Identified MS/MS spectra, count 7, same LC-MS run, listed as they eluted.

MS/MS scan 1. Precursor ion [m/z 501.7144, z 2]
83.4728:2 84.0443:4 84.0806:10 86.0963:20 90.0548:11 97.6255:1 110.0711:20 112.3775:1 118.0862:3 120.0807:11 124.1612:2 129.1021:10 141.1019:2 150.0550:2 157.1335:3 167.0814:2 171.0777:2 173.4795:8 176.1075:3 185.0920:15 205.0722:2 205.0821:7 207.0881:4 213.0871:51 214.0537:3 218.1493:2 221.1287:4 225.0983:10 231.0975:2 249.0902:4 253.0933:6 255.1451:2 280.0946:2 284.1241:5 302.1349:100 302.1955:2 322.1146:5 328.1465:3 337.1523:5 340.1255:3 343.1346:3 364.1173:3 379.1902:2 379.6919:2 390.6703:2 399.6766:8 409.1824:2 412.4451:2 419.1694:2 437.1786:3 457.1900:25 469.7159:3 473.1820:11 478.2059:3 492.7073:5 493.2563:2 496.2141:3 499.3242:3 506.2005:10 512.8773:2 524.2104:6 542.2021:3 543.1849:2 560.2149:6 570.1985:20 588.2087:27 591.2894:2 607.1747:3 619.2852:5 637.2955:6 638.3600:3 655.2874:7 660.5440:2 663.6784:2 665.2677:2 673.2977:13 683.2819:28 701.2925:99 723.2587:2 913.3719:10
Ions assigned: 90.05 = y1, 205.08 = y2, 302.13 = y3, 249.09 = b2, 364.12 = b3, 588.21 = b5, 701.29 = b6, 399.68 = b7++, 913.37 = b8, 457.19 = b8++, 284.12 = y3-H2O, 185.09 = b2-CH4SO, 437.18 = b4-CH4SO, 524.21 = b5-CH4SO, 570.20 = b5-H2O, 637.30 = b6-CH4SO, 683.28 = b6-H2O, 390.67 = b7-H2O++, 560.21 = a5, 673.30 = a6, 469.72 = parent-CH4SO++, 492.71 = parent-H2O++, 207.09 = internal HS-H2O, 213.09 = internal PD, 225.10 = internal HS, 253.09 = internal DH, 322.11 = internal DHS-H2O, 340.13 = internal DHS, 86.10 = imm L/I, 110.07 = imm H
Likeliest peptide: TM(ox)DHSIPDA (0.99)
Molecular formula: C40H63N11O17S
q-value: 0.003
From protein: Syntenin-2 (SDCBP2, Q9H190)
Residues: 284-292
Taxon: Homo sapiens
Order taken from the database: T1-M2, H4-S5

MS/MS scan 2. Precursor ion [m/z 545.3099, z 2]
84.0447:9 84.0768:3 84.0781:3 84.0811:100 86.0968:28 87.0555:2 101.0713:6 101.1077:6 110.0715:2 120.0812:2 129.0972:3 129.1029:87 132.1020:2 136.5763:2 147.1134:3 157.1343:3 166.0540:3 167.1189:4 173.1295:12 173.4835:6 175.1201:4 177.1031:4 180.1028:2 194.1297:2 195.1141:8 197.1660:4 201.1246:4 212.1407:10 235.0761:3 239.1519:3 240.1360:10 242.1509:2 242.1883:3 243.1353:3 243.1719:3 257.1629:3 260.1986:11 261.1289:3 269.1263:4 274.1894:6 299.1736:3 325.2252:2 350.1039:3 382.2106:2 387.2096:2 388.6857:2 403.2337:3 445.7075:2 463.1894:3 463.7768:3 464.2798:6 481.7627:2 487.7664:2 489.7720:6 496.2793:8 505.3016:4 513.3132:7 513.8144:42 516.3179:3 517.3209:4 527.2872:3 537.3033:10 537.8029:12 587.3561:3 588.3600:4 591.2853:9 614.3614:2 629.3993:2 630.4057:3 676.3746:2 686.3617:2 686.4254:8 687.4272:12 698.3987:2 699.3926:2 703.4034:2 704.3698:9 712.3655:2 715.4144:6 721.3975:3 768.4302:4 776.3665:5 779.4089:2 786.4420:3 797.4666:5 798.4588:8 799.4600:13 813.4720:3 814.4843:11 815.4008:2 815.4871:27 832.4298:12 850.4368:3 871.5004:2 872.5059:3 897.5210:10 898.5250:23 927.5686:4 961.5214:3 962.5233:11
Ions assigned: 274.19 = y2, 403.23 = y3, 516.32 = y4, 629.40 = y5, 686.43 = y6, 814.48 = y7, 961.52 = y8, 257.16 = y2-NH3, 897.52 = y8-CH4SO, 212.14 = b2-CH4SO, 101.11 = a1, 513.31 = parent-CH4SO++, 84.04 = imm E-H2O, 84.08 = imm K-NH3, 86.10 = imm L/I, 101.07 = imm Q
Likeliest peptide: KM(ox)QGLLERV (0.90)
Molecular formula: C46H84N14O14S
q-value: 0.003
From protein: Fms-related tyrosine kinase 3 ligand (FLT3LG, P49771)
Residues: 93-101
Taxon: Homo sapiens
Order taken from the database: R8-V9

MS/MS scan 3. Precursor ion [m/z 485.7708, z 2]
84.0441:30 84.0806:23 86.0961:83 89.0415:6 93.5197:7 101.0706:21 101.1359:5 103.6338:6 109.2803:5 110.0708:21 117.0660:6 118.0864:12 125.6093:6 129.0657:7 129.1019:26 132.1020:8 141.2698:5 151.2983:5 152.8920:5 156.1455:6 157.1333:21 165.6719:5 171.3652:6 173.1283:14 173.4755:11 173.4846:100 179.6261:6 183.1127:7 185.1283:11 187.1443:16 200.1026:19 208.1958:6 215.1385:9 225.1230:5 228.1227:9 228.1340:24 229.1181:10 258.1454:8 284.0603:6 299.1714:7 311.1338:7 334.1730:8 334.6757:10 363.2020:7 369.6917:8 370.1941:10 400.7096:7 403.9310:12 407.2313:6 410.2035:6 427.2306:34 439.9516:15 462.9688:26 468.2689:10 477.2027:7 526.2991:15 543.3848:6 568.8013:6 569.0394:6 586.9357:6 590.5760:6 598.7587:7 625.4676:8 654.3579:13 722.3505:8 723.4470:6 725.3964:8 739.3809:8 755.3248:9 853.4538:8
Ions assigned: 118.09 = y1, 228.13 = b2, 299.17 = b3, 427.23 = b4, 526.30 = b5, 654.36 = b6, 725.40 = b7, 853.45 = b8, 229.12 = y2-NH3, 410.20 = b4-NH3, 84.04 = imm Q-NH3, 101.07 = imm Q
Likeliest peptide: VQAQVQAQV (0.99)
Molecular formula: C41H71N13O14
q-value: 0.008
From protein: Transcription elongation regulator 1 (TCERG1, O14776)
Residues: 243-251
Taxon: Homo sapiens
Order taken from the database: V1-Q2

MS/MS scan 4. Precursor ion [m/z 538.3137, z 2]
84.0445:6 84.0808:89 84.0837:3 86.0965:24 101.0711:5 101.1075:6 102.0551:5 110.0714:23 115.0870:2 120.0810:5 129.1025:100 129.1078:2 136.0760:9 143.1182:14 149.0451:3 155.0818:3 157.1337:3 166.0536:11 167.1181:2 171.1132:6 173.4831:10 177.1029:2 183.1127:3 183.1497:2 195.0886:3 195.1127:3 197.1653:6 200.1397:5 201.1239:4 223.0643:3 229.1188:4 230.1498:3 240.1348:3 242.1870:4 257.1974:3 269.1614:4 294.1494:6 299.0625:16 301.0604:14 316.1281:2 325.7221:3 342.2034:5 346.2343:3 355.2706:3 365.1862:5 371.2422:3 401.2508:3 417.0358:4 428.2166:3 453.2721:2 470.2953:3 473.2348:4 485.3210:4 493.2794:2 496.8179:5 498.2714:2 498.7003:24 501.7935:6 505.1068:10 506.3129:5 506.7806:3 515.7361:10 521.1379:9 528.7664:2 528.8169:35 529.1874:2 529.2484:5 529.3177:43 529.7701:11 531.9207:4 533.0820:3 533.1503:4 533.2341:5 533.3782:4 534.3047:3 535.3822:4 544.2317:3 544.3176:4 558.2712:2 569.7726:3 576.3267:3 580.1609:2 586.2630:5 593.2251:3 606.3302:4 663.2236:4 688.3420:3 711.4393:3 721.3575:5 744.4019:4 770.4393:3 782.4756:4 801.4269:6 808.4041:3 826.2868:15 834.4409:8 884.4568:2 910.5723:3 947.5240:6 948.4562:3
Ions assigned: 166.05 = y1, 294.15 = y2, 365.19 = y3, 606.33 = y5, 721.36 = y6, 834.44 = y7, 947.52 = y8, 242.19 = b2, 355.27 = b3, 470.30 = b4, 711.44 = b6, 782.48 = b7, 910.57 = b8, 102.06 = y1-CH4SO, 230.15 = y2-CH4SO, 770.44 = y7-CH4SO, 453.27 = b4-NH3, 101.11 = a1, 506.31 = parent-CH4SO++, 84.04 = imm Q-NH3, 84.08 = imm K-NH3, 86.10 = imm L/I, 101.07 = imm Q
Likeliest peptide: KLLDLQAKM(ox) (0.99)
Molecular formula: C47H86N12O14S
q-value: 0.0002
From protein: Centromere protein I (CENPI, Q92674)
Residues: 221-229
Taxon: Homo sapiens
Order taken from the database: L5-Q6

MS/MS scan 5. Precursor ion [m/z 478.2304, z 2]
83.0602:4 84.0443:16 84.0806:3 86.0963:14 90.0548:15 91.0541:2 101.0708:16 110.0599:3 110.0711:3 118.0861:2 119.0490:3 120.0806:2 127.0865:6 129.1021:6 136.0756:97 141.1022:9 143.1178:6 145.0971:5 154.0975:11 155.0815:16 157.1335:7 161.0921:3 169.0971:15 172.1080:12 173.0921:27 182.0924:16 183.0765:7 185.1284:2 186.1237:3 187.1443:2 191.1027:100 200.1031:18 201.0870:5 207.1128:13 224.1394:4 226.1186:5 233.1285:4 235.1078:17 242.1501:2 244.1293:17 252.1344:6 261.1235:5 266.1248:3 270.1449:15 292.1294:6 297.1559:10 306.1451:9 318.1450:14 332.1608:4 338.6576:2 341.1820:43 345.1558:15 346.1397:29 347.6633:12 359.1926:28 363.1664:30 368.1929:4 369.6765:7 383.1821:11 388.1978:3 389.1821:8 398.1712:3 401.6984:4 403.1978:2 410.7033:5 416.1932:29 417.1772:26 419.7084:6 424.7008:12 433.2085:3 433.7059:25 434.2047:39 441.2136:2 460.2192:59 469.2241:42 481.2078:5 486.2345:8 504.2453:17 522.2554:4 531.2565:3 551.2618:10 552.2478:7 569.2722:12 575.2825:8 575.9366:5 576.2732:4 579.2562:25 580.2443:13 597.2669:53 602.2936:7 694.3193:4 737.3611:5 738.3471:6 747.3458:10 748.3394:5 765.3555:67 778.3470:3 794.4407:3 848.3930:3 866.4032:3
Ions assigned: 90.05 = y1, 191.10 = y2, 359.19 = y4, 522.26 = y5, 200.10 = b2, 363.17 = b3, 434.20 = b4, 597.27 = b5, 694.32 = b6, 765.36 = b7, 866.40 = b8, 173.09 = y2-H2O, 244.13 = y3-H2O, 341.18 = y4-H2O, 504.25 = y5-H2O, 575.28 = y6-H2O, 738.35 = y7-H2O, 182.09 = b2-H2O, 183.08 = b2-NH3, 345.16 = b3-H2O, 346.14 = b3-NH3, 416.19 = b4-H2O, 417.18 = b4-NH3, 579.26 = b5-H2O, 580.24 = b5-NH3, 747.35 = b7-H2O, 848.39 = b8-H2O, 101.07 = a1, 172.11 = a2, 569.27 = a5, 737.36 = a7, 469.22 = parent-H2O++, 141.10 = internal PA-CO, 169.10 = internal PA, 207.11 = internal AY-CO, 233.13 = internal YP-CO, 235.11 = internal AY, 252.13 = internal PAT-H2O, 261.12 = internal YP, 270.14 = internal PAT, 306.15 = internal AYA, 332.16 = internal AYP, 398.17 = internal YAY, 403.20 = internal AYPA, 433.21 = internal YPAT, 84.04 = imm Q-NH3, 136.08 = imm Y
Likeliest peptide: QAYAYPATA (0.99)
Molecular formula: C44H62N10O14
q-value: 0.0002
From protein: Probable ATP-dependent RNA helicase DDX5 (DDX5, P17844)
Residues: 591-599
Taxon: Homo sapiens
Order taken from the database: Q1-A2

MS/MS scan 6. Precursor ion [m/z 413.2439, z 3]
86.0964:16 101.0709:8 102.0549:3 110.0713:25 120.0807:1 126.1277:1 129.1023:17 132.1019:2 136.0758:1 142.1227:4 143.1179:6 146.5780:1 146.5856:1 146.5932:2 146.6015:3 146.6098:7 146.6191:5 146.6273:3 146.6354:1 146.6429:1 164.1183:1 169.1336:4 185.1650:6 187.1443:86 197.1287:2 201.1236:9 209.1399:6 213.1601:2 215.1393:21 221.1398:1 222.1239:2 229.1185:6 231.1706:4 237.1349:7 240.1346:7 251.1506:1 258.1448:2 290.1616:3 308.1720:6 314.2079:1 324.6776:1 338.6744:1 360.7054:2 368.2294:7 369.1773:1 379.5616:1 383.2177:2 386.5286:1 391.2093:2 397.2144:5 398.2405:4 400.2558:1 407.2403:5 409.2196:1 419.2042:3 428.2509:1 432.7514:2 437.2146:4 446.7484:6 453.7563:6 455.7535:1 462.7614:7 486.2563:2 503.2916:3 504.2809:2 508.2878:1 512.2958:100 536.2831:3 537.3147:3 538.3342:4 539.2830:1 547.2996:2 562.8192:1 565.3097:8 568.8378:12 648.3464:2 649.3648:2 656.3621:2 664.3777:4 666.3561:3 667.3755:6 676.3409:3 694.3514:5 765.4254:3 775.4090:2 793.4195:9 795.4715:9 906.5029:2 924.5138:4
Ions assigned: 132.10 = y1, 231.17 = y2, 368.23 = y3, 538.33 = y5, 667.38 = y6, 795.47 = y7, 398.24 = y7++, 924.51 = y8, 462.76 = y8++, 512.30 = y9++, 568.84 = y10++, 379.56 = y10+++, 215.14 = b2, 314.21 = b3, 504.28 = b9++, 213.16 = y2-H2O, 649.36 = y6-H2O, 906.50 = y8-H2O, 453.76 = y8-H2O++, 503.29 = y9-H2O++, 197.13 = b2-H2O, 187.14 = a2, 407.24 = parent-H2O+++, 201.12 = internal VE-CO, 209.14 = internal HV-CO, 229.12 = internal VE, 237.13 = internal HV, 240.13 = internal EK-H2O, 251.15 = internal IH, 258.14 = internal EK, 308.17 = internal GIH, 428.25 = internal KEGI, 437.21 = internal EGIH, 486.26 = internal VEKE, 86.10 = imm L/I, 102.05 = imm E, 110.07 = imm H
Likeliest peptide: TLVEKEGIHVL (0.99)
Molecular formula: C56H96N14O17
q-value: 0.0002
From protein: Protein tyrosine phosphatase type IVA 1 (PTP4A1, Q93096)
Residues: 56-66
Taxon: Homo sapiens
Order taken from the database: G7-I8

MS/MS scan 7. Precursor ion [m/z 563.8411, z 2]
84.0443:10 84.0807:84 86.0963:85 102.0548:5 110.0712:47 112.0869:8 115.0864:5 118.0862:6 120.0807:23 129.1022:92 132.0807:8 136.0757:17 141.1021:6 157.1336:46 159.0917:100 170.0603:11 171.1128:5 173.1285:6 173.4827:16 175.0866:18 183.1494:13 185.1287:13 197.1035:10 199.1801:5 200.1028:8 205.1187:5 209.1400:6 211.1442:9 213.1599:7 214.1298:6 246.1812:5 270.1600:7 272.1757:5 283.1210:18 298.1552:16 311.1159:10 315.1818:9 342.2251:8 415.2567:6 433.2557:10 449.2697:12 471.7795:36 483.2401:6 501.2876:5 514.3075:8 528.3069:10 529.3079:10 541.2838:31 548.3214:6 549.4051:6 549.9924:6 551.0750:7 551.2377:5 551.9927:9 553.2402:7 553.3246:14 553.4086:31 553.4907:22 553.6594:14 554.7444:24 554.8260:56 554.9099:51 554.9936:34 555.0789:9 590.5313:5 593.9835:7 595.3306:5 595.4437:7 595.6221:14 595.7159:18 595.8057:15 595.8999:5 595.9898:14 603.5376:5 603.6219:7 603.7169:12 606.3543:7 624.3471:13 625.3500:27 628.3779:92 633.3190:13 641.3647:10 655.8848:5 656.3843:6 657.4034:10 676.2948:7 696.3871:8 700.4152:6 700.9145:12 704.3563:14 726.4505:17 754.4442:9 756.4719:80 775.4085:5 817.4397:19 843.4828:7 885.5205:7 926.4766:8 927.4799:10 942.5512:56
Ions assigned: 118.09 = y1, 205.12 = y2, 415.26 = y4, 628.38 = y6, 756.47 = y7, 942.55 = y8, 471.78 = y8++, 185.13 = b2, 157.13 = a2, 342.23 = internal KGR, 528.31 = internal WKGR, 84.08 = imm K-NH3, 86.10 = imm L/I, 112.09 = imm R-NH3, 159.09 = imm W
Likeliest peptide: ALWKGRPLSV (0.99)
Molecular formula: C53H87N15O12
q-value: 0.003
From protein: tRNA (uracil-5-)-methyltransferase homolog A (TRMT2A, Q8IZ69)
Residues: 132-141
Taxon: Homo sapiens
Order taken from the database: A1-L2, G5-R6, P7-L8

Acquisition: The sample is from Homo sapiens. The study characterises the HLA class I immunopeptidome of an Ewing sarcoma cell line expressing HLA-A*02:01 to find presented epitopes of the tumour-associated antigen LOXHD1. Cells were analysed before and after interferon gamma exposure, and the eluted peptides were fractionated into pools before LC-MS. HLA-I complexes from SK-N-MC/HLA-A*02:01 cells were immunoprecipitated (bb7.2 then w6/32) and acid-eluted. Peptides were fractionated on monolithic C18 RP-HPLC into pools, then analysed label-free on an Orbitrap Fusion. Sample details: run type: fraction series; strain: SK-N-MC expressing HLA-A*02:01; material: cells; health: Ewing sarcoma; treatment: interferon gamma; dose: 100 IU/mL; time: 24 h; extract: HLA class I peptides (bb7.2 immunoprecipitation); fraction: 1. Protease: none. Which instrument and fragmentation? Orbitrap Fusion and HCD.